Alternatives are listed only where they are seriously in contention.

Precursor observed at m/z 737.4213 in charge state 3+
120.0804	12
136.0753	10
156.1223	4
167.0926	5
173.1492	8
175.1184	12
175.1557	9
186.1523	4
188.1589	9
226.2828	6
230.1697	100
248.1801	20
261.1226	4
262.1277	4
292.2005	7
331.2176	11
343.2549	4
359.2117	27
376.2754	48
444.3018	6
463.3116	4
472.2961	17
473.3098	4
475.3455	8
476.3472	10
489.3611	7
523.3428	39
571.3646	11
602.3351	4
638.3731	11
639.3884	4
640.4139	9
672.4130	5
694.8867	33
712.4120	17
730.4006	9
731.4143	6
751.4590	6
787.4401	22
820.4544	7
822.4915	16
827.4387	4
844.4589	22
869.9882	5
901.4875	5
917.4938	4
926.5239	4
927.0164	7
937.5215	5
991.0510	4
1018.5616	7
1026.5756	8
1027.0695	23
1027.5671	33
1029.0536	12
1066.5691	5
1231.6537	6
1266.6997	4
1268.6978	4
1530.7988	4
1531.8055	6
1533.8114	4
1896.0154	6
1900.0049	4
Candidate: (tmt)-EIVTDK(tmt)EDALDFK(tmt), probability 99%
Cleavages seen: 12 of 12
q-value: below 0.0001
Protein's organism: Homo sapiens
Observed mass: 2209.242 Da
Residues the ladder does not order: none
Fragment annotation: Imm-F 120.0804; intact tag 230.1697; a1 331.2176; b1 359.2117; y1 376.2754; a2 444.3018; b2 472.2961; y2 523.3428; b3 571.3646; internal DK(tmt)E 602.3351; y3 638.3731; b4 672.4130; b8 2+ 694.8867; y8 2+ 712.4120; b9 2+ 730.4006; precursor-H2O 3+ 731.4143; y4 751.4590; b5 787.4401; y10 2+ 820.4544; y5 822.4915; b11 2+ 844.4589; y11 2+ 869.9882; y12 2+ 926.5239; y6 937.5215; y7 1066.5691

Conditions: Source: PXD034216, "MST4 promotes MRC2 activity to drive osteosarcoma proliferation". The sample was prepared from Homo sapiens. Experimental condition: strain: SaOS-2; material: osteosarcoma cells; tmt mix: MST4 overexpression and empty vector control, three replicates each. Enzymatic digestion was performed using trypsin. Acquisition details: instrument Orbitrap Fusion, fragmentation HCD.